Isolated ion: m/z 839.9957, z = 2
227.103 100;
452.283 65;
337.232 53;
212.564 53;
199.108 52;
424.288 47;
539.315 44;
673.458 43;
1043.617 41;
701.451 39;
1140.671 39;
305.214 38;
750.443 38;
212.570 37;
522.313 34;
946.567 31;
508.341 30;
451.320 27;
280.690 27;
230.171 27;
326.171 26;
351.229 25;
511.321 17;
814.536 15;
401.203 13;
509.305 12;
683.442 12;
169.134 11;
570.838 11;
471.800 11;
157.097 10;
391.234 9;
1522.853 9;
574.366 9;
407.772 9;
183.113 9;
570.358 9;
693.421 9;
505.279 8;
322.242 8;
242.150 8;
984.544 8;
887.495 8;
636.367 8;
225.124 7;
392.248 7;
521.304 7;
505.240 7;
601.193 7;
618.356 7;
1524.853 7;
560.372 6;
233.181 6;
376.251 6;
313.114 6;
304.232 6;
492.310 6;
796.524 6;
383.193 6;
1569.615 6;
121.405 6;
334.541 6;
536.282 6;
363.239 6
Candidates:
#1 (+304.21)-FSPPPVGGQGK(+304.21), probability 0.99
Matched intensity: 41%
Protein: Protein TANC2 (Tanc2, F1LTE0)
Protein positions: 1518-1528
Taxon: Rattus norvegicus
Precursor neutral mass: 1677.977 Da
Stretches of unproven order: P5-V6, G8-Q9
Matched peaks:
* 305.214 = cleaved tag
* 391.234 = int PPPV
* 424.288 = a1
* 451.320 = y1
* 452.283 = b1
* 505.279 = int PPPVGG
* 508.341 = y2
* 511.321 = a2
* 521.304 = b2-H2O
* 522.313 = y8++
* 536.282 = int PPVGGQ
* 539.315 = b2
* 570.838 = y9++
* 618.356 = b3-H2O
* 636.367 = b3
* 693.421 = y4
* 750.443 = y5
* 946.567 = y7
* 1043.617 = y8
* 1140.671 = y9

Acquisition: The biological source of the sample is Rattus norvegicus. Experimental condition: material: whole brain. Proteins were digested with trypsin. MS/MS on Orbitrap Fusion, fragmentation by HCD.